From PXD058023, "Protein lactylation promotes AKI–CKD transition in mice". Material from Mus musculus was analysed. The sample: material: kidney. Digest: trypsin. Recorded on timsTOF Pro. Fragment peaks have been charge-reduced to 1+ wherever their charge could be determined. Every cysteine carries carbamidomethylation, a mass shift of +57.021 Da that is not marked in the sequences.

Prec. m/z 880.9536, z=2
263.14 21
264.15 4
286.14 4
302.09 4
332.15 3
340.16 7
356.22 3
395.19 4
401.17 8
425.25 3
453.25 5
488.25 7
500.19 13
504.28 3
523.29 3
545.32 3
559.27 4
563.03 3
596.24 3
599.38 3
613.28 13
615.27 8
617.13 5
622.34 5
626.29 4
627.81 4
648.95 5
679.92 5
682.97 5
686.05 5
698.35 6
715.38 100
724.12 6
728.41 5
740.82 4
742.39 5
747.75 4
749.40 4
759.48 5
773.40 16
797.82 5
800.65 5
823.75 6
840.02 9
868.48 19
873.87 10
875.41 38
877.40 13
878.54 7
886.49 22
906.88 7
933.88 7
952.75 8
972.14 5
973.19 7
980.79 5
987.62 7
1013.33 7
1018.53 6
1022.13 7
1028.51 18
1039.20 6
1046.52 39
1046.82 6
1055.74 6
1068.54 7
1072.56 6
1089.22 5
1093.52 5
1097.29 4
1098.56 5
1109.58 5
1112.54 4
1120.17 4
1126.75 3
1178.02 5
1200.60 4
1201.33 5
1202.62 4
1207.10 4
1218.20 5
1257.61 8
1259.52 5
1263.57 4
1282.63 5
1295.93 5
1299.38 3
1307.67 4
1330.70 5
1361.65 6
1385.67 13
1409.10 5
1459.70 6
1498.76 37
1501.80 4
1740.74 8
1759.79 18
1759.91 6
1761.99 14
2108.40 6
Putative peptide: TETVQK(hib)LCPGGQLPF
P(correct): 90%
Modifications: hydroxyisobutyrylation on K6; Error: +6.3 ppm; Matched intensity: 44%; Cleavages seen: 8 of 14; Cleavage: one end was not made by the enzyme; Residues the ladder does not order: T1-Q5, P9-G10, P14-F15
Identified fragments: y7 = 715.38; b8 = 1046.52; y8 = 875.41; b13 = 1498.76; b7 = 886.49; y2 = 263.14; b7-H2O = 868.48; b8-H2O = 1028.51; b6 = 773.40; b12 = 1385.67; b11 = 1257.61; int(PGGQ) = 340.16; y7-NH3 = 698.35; int(PGGQL) = 453.25; b10 = 1200.60; b5 = 559.27; y10 = 1202.62; y4 = 504.28